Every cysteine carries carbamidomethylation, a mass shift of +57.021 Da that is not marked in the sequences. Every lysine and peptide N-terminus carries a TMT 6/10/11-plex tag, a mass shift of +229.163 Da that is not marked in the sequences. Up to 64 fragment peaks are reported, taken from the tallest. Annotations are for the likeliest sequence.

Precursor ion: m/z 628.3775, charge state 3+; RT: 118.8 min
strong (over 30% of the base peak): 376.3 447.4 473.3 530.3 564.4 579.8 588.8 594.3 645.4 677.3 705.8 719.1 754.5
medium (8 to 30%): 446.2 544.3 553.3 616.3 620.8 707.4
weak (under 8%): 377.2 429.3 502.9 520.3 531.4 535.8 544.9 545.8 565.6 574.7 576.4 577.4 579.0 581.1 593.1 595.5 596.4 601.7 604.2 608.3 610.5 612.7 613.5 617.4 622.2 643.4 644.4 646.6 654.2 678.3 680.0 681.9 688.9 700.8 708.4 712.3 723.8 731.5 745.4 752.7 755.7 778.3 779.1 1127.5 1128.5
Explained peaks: y1+ at 376.3 | y1+ isotope at 377.2 | b6++ at 446.2 | y2+ at 447.4 | b7++ at 502.9 | b8-H2O++ at 544.3 | b8++ at 553.3 | b9-H2O++ at 579.8 | b9++ at 588.8 | y3+ at 594.3 | y3+ isotope at 595.5 | b3+ at 608.3 | b10++ at 645.4 | y4+ at 707.4 | y4+ isotope at 708.4 | b11++ at 719.1 | b12++ at 754.5
Putative IDs:
#1 HIQPADLTAIFAK [0.99]
Chemical formula: C82[13C]8H145N19[15N]2O22 | Matched intensity: 64% | Cleavages seen: 8 of 12 | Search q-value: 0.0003

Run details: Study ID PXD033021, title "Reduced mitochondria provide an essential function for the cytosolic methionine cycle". Organism: Paratrimastix pyriformis. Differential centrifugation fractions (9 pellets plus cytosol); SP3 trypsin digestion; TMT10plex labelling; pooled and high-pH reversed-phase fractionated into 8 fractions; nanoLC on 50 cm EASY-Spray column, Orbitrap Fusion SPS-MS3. Sample details: material: cells; tmt channels: differential centrifugation subcellular fractions (LOPIT). Proteins were digested with trypsin. Fragmentation was carried out by CID, with Orbitrap Fusion as the instrument. Fragment masses are of low resolution, good to about 0.5 m/z.